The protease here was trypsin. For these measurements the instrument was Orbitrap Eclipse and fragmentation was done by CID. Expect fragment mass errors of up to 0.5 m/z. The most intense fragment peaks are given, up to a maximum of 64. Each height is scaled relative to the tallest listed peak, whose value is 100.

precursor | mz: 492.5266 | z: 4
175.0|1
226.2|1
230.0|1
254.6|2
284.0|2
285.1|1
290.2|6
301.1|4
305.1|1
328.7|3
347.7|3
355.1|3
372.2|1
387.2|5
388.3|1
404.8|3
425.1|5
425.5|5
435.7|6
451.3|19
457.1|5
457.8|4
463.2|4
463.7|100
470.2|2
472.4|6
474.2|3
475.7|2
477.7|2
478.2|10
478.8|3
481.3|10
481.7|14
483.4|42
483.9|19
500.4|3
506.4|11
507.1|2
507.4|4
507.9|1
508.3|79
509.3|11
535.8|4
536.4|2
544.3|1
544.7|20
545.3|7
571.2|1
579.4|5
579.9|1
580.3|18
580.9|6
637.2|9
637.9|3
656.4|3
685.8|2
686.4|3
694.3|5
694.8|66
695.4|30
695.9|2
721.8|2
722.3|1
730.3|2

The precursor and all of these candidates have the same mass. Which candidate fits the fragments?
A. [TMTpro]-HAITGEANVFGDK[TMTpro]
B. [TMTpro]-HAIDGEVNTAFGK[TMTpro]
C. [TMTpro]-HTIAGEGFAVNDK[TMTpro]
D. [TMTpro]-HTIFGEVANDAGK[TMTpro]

D. The number of matched b and y ions is 5 for A, 7 for B, 7 for C and 16 for D.

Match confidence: 0.99
Ions assigned: 290.2 -> y3^2+; 328.7 -> b3^2+; 347.7 -> y4^2+; 404.8 -> y5^2+; 451.3 -> y1; 481.3 -> y7-17^2+ or y7-18^2+; 508.3 -> y2; 509.3 -> y2 isotope; 544.7 -> b7^2+; 579.4 -> y3; 580.3 -> b8^2+; 637.2 -> b9^2+; 694.8 -> b10^2+